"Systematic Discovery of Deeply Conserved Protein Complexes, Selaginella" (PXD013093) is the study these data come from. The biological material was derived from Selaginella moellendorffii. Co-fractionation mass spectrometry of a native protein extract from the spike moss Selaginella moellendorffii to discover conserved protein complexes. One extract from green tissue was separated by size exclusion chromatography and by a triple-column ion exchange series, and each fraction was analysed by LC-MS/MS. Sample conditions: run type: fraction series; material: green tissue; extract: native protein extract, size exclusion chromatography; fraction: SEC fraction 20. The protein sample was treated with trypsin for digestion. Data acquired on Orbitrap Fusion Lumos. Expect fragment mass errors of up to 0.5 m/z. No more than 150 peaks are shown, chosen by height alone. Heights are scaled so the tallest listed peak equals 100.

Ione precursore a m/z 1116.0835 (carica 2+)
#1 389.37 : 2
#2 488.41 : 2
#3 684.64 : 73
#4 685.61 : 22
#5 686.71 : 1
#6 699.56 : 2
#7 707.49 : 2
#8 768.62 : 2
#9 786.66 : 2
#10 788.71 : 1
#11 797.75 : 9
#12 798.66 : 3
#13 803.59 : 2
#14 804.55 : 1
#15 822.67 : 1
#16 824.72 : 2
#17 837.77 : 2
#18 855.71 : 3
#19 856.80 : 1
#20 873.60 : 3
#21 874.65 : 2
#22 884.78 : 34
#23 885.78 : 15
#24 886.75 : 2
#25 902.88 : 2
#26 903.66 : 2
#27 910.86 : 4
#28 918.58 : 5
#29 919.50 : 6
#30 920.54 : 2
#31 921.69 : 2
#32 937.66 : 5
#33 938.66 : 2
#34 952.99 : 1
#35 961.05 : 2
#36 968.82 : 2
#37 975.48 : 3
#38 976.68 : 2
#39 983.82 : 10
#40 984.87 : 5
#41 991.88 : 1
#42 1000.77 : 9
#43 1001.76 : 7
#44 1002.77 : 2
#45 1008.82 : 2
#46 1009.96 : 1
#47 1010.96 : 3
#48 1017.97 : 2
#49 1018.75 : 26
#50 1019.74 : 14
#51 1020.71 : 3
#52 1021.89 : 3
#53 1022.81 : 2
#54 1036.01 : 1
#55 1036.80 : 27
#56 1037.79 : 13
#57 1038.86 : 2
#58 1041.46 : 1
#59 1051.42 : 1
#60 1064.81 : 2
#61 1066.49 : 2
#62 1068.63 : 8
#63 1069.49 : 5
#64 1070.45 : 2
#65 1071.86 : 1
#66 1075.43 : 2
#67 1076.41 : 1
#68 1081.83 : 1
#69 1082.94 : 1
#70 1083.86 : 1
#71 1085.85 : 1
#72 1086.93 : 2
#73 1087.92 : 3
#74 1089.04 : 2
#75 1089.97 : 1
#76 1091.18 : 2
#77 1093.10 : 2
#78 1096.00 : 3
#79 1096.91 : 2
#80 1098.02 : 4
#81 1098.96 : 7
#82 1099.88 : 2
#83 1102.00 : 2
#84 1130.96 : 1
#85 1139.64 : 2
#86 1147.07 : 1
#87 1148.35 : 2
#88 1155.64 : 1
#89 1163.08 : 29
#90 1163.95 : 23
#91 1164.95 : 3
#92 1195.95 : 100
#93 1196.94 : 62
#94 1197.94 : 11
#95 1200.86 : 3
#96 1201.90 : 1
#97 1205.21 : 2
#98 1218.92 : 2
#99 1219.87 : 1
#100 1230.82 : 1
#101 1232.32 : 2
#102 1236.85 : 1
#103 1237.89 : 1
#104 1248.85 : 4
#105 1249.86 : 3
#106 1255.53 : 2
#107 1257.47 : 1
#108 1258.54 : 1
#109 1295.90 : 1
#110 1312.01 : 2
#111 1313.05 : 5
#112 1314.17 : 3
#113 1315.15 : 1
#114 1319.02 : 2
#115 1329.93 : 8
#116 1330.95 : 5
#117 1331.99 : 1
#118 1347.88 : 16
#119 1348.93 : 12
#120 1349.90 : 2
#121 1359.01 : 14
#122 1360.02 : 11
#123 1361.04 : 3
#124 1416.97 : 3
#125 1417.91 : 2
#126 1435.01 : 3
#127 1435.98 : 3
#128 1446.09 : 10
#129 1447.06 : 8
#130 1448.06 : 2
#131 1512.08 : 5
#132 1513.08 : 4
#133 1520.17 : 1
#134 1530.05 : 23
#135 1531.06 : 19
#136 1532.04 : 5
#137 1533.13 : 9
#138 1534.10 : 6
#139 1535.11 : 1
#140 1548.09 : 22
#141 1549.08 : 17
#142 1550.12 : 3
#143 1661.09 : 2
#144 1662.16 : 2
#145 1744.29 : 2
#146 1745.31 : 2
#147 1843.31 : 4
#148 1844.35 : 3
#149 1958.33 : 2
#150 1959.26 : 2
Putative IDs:
#1 VLVDGSQSSYPDVSIPVVDVR: 99%
Elemental formula: C98H159N25O34
Calculated mass: 2230.1481 Da
Error: +1.9 ppm
Explained intensity: 66%
Backbone bonds with an ion: 11 of 20
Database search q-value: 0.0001
Protein: 3-beta hydroxysteroid dehydrogenase/isomerase domain-containing protein (SELMODRAFT_228517, D8S441)
Location: 203-223
Neutral mass: 2230.152 Da
Order not fixed by the main ion series: V1-Q7, P16-V17, D19-R21
What each peak is: y11 at 1195.95 | y6 at 684.64 | y11 M+1 at 1196.94 | y8 at 884.78 | b10 at 1036.80 | b10-H2O at 1018.75 | b15-H2O at 1530.05 | y6 M+1 at 685.61 | b15 at 1548.09 | b15-H2O M+1 at 1531.06 | b15 M+1 at 1549.08 | b13 at 1347.88 | y8 M+1 at 885.78 | y12 at 1359.01 | b10 M+1 at 1037.79 | b13 M+1 at 1348.93 | y12 M+1 at 1360.02 | y13 at 1446.09 | y9 at 983.82 | y7 at 797.75 | y14 at 1533.13 | y13 M+1 at 1447.06 | b13-H2O at 1329.93 | y10 at 1098.96 | y14 M+1 at 1534.10 | y9 M+1 at 984.87 | b12 at 1248.85 | b18 at 1843.31 | b14 at 1435.01 | b18 M+1 at 1844.35 | b14-H2O at 1416.97 | y7 M+1 at 798.66 | b12 M+1 at 1249.86 | b9 at 873.60 | b9-H2O at 855.71 | b14 M+1 at 1435.98 | y4 at 488.41 | y10 M+1 at 1099.88 | b9 M+1 at 874.65 | b9-H2O M+1 at 856.80